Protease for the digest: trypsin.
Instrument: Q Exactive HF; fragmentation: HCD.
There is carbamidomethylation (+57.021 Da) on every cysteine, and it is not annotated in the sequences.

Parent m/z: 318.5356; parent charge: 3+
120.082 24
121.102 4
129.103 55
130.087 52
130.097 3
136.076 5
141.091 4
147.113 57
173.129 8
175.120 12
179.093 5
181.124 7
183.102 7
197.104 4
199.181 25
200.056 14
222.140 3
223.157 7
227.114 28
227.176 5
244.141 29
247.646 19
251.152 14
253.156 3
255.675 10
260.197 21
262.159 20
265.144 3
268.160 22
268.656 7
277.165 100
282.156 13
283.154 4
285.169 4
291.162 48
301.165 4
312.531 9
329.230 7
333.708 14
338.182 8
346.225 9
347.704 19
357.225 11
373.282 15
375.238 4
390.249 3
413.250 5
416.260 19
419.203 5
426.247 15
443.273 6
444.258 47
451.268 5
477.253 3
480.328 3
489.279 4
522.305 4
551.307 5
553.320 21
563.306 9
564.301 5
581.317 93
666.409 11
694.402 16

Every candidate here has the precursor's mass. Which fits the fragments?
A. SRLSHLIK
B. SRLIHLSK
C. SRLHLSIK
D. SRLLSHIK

Option A. Per candidate, the matched b and y ions number 11 for A, 3 for B, 7 for C and 6 for D.

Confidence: almost certain
Ions assigned: b5 581.317, y1 147.113, y1-H2O 129.103, y1-NH3 130.087, b5 2+ 291.162, b4 444.258, b2 244.141, b2-NH3 227.114, int LI-CO 199.181, a5 553.320, y2 260.197, b6 2+ 347.704, a4 416.260, b6 694.402, y3 373.282, b4-H2O 426.247, int HL 251.152, b5-H2O 2+ 282.156, b3 357.225, a6 666.409, y4 2+ 255.675, b5-H2O 563.306, parent-H2O 3+ 312.531, int LSH 338.182, a3 329.230, int HL-CO 223.157, int LI 227.176, int LSHL 451.268